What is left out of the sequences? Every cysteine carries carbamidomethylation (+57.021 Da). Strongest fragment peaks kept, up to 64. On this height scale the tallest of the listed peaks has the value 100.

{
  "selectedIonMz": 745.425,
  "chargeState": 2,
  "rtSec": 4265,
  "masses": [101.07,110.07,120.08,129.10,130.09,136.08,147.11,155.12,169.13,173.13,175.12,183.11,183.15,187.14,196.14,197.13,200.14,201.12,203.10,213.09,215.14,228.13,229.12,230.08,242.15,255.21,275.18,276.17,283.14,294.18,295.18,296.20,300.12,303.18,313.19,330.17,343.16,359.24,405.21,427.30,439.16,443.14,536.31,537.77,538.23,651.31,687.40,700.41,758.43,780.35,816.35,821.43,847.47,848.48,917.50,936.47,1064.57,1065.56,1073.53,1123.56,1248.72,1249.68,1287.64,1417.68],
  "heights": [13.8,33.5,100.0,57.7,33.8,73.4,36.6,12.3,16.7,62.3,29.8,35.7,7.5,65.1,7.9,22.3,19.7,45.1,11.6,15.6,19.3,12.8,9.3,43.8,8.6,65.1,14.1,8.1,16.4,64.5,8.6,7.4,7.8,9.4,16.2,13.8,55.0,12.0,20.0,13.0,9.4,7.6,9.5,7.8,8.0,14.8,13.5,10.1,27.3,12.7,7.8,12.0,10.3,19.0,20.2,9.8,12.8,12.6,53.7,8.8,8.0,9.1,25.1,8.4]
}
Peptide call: QLALFTQTLDALR
How sure: confident
Molecular formula: C67H112N18O20; Matched intensity: 15%; Stretches of unproven order: Q1-L2, T6-D10, A11-L12
Peak identities: 120.08 (F immonium) | 175.12 (y1) | 917.50 (y8) | 313.19 (b3) | 101.07 (a1) | 1064.57 (y9) | 359.24 (y3) | 295.18 (b3-H2O) | 242.15 (b2)

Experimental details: Digestion protease: trypsin. Instrument used: Q Exactive.